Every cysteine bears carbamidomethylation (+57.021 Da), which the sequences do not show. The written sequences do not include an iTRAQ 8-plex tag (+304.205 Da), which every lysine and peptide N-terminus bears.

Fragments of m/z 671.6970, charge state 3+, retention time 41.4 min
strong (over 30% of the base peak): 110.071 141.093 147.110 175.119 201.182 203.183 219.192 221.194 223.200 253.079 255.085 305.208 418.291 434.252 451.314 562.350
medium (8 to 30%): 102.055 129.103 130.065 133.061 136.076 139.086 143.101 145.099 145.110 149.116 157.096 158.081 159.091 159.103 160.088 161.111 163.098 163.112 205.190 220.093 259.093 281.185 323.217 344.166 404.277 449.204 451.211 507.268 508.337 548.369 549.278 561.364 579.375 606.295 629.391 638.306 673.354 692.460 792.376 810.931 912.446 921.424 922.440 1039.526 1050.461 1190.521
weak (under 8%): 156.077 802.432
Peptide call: EN(+0.98)GWEEGTLLQK, high
Modifications: deamidation on N2
Molecular formula: C75[13C]14H141N21[15N]2O29
Monoisotopic mass: 2012.0676 Da
Error: +0.8 ppm
Matched intensity: 29%
Cleavages seen: 9 of 11
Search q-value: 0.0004
Source protein: Cysteine sulfinic acid decarboxylase (A0A0K0VKJ0)
Order taken from the database: G7-L9
Matched peaks:
102.055,imm(E)
159.091,imm(W)
305.208,cleaved tag
434.252,b1
451.314,y1
549.278,b2
561.364,y2-18
562.350,y2-17
579.375,y2
606.295,b3
692.460,y3
792.376,b4
921.424,b5
1050.461,b6
1190.521,b8-18

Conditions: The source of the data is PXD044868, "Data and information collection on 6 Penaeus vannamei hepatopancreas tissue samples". The sample is from Penaeus vannamei. Enzyme used for proteolysis: trypsin. MS used: Q Exactive HF.